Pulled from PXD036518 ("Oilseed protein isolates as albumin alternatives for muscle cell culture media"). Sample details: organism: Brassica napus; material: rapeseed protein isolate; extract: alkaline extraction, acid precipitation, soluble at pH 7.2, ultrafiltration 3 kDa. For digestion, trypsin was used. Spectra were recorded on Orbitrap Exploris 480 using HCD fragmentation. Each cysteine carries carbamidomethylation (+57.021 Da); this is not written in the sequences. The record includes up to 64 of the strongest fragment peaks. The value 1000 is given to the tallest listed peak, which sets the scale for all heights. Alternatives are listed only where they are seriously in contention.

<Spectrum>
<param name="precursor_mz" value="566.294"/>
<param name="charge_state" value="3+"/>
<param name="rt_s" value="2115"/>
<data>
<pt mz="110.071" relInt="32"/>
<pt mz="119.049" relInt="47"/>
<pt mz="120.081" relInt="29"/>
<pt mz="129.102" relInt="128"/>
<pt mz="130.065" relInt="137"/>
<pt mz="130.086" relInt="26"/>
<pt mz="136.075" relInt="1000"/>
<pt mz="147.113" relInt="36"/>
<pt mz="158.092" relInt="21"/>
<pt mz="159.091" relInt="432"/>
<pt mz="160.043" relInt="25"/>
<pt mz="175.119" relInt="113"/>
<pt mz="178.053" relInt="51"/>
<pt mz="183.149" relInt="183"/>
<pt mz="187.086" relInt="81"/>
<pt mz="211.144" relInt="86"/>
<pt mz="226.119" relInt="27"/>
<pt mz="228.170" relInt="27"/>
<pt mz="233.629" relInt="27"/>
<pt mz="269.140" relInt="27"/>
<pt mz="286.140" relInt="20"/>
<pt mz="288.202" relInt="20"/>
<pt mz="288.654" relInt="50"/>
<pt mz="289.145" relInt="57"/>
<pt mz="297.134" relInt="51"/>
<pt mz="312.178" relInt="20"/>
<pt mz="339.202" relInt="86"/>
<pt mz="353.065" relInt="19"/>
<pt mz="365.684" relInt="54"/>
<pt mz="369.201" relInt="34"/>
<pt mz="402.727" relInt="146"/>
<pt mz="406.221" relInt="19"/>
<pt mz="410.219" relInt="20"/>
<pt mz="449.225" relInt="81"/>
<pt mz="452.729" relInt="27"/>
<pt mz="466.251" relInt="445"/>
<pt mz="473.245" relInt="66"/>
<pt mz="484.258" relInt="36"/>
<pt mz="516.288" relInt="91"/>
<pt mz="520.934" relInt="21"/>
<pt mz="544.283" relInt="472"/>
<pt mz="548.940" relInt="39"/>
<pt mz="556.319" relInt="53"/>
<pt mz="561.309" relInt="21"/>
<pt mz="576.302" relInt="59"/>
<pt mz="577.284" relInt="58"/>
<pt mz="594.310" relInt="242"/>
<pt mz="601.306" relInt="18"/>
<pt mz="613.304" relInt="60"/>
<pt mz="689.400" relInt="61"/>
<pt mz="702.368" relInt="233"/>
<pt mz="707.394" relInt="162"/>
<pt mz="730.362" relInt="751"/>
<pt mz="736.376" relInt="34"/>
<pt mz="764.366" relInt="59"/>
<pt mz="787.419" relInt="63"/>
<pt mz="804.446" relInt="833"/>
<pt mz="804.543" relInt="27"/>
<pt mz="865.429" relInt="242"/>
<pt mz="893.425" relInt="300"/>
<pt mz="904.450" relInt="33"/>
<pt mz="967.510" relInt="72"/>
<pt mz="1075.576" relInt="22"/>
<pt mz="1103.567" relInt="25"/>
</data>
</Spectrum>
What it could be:
1. RASSAAWYPIQPGHR: secure, 99%
Molecular formula: C76H113N25O20
Cleavages seen: 11 of 14
Fragment ions: 175.119 -> y(1), 312.178 -> y(2), 369.201 -> y(3), 466.251 -> y(4), 233.629 -> y(4)++, 594.310 -> y(5), 707.394 -> y(6), 804.446 -> y(7), 402.727 -> y(7)++, 967.510 -> y(8), 484.258 -> y(8)++, 158.092 -> b(3)++, 473.245 -> b(5), 544.283 -> b(6), 730.362 -> b(7), 365.684 -> b(7)++, 893.425 -> b(8), 1103.567 -> b(10), 449.225 -> y(4)-NH3, 577.284 -> y(5)-NH3, 289.145 -> y(5)-NH3++, 787.419 -> y(7)-NH3, 516.288 -> a(6), 702.368 -> a(7), 865.429 -> a(8), 183.149 -> internal PI-CO, 211.144 -> internal PI, 226.119 -> internal QP, 339.202 -> internal PIQ, 110.071 -> imm H, 136.075 -> imm Y, 159.091 -> imm W